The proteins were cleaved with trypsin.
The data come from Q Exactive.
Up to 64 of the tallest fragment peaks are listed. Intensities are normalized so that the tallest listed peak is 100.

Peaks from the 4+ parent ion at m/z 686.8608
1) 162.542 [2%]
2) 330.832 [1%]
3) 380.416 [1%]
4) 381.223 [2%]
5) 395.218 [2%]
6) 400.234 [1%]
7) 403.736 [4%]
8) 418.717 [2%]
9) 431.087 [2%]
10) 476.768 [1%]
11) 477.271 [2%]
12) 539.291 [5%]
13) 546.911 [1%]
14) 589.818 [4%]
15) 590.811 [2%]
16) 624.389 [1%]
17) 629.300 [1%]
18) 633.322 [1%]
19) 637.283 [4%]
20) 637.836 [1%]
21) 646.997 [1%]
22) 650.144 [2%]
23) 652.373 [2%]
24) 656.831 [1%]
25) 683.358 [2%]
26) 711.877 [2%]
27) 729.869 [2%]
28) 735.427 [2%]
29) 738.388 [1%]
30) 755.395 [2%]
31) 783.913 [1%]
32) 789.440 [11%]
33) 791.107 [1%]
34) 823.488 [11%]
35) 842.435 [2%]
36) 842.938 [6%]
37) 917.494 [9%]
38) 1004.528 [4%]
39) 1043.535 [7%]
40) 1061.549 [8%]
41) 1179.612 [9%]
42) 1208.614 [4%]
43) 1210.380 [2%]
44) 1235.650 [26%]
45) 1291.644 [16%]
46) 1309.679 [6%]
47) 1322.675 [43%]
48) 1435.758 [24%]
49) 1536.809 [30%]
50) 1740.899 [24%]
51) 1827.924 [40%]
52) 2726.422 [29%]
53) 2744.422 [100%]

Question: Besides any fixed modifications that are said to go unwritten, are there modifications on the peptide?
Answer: Yes, this peptide carries deamidation on N5.

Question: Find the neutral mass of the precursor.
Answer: 2743.414 Da, found by subtracting 1.00728 from the m/z and multiplying the difference by 4.

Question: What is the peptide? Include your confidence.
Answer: APVRN[+0.9840]LHQSGFTLSGPEEAPVRPAGR [95%]

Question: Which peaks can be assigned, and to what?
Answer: 395.22 b7^2+; 400.23 y4; 403.74 y8-17^2+; 476.77 y9^2+; 539.29 b5; 589.82 y11^2+; 652.37 b6; 711.88 b13^2+; 735.43 y7-17; 755.40 b14^2+; 783.91 b15^2+; 789.44 b7; 823.49 y8; 842.44 y16^2+; 917.49 b8; 1004.53 b9; 1043.54 b10-18; 1061.55 b10; 1208.61 b11; 1235.65 y12; 1291.64 b12-18; 1309.68 b12; 1322.68 y13; 1435.76 y14; 1536.81 y15; 1740.90 y17; 1827.92 y18; 2744.42 prec

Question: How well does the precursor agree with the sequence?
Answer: Theoretical m/z 686.8611; mass error -0.5 ppm.

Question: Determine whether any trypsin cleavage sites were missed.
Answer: Total missed: 1 (after R4).

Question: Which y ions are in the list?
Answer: y4, y8, y9, y11, y12, y13, y14, y15, y16, y17 and y18.

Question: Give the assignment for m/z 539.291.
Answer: Identity of m/z 539.291: b5 - the first 5 residues (APVRN), charge 1+.